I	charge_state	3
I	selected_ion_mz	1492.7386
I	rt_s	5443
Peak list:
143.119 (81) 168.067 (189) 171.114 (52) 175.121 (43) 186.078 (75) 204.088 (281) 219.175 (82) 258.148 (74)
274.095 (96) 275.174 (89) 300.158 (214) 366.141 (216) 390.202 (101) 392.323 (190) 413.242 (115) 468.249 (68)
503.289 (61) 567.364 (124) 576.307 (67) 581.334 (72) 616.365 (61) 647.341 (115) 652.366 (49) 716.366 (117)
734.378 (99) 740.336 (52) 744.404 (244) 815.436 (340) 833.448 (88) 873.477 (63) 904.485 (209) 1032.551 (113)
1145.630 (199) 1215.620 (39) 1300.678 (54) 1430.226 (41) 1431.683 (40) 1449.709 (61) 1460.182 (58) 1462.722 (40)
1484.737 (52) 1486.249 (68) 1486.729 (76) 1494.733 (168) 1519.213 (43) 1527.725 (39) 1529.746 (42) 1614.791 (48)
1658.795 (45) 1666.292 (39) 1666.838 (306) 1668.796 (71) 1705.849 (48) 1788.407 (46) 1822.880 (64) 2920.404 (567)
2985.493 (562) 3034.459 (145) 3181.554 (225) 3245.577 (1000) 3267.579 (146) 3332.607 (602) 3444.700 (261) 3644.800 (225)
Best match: AVEIYASVAQLSPLDSETLENEANNIKM[Oxidation]EAENLEQLIDQK
Confidence in the match: 90%
Modifications: oxidation on M28; Molecular formula: C191H311N49O72S; Intensity explained: 31%; Species: Homo sapiens; Neutral mass: 4475.194 Da; Order not shown by the fragments: A1-V2, S12-L14, D15-E29, A30-L33, E34-Q35, Q39-K40
Assigned peaks: a2 at 143.12, b2 at 171.11, y2-NH3 at 258.15, y2 at 275.17, b3 at 300.16, y3 at 390.20, b4 at 413.24, y4 at 503.29, b5 at 576.31, y5 at 616.37, b6 at 647.34, b7-H2O at 716.37, b7 at 734.38, b8-H2O at 815.44, b8 at 833.45, y7 at 873.48, b9 at 904.49, b10 at 1032.55, b11 at 1145.63, b12-NH3 at 1215.62, y11 at 1300.68, precursor-H2O^3 at 1486.73, y29^2 at 1666.29, y26 at 3034.46, y30 at 3444.70

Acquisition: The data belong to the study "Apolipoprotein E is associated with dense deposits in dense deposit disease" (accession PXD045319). Sampled organism(s): Homo sapiens. Proteins were proteolysed with trypsin.